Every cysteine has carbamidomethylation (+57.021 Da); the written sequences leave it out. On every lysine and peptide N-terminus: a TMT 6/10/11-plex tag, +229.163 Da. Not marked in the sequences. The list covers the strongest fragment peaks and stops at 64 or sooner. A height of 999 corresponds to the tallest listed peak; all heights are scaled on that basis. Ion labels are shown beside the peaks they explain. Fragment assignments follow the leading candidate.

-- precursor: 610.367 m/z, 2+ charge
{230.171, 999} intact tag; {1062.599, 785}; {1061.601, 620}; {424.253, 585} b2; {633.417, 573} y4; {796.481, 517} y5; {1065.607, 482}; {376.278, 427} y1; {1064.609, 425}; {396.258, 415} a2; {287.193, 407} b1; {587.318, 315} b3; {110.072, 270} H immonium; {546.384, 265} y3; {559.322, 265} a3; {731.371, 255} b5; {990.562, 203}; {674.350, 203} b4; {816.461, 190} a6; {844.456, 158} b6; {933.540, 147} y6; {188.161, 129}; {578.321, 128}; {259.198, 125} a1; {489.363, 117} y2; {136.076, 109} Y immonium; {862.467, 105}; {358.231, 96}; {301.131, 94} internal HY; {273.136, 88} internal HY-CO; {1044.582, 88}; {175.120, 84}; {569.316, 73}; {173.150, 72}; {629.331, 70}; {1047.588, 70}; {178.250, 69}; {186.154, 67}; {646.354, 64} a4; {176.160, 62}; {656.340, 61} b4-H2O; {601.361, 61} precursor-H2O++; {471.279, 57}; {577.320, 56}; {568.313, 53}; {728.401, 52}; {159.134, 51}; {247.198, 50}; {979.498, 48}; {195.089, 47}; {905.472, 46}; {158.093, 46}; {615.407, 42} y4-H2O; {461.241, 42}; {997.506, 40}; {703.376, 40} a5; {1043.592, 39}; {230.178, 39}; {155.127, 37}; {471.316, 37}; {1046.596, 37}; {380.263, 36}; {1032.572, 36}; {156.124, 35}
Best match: GHYSGLK
Confidence in the match: 99%
Modifications: only the fixed ones; Monoisotopic mass: 1218.7127 Da; Share of listed intensity explained: 60%; Cleavages seen: 6 of 6; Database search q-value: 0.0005; Protein: PhoH-like protein (Dhaf_4280, B8FUL5); Species: Desulfitobacterium hafniense; Order taken from the database: none

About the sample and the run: The sample under study is from Desulfitobacterium hafniense DCB-2. Sample details: strain: DCB-2; material: cells; extract: OFF-Gel peptide fraction; fraction: 12. Digestion protease: trypsin. Mass spectrometer: Orbitrap Fusion Lumos. Fragmentation method: HCD.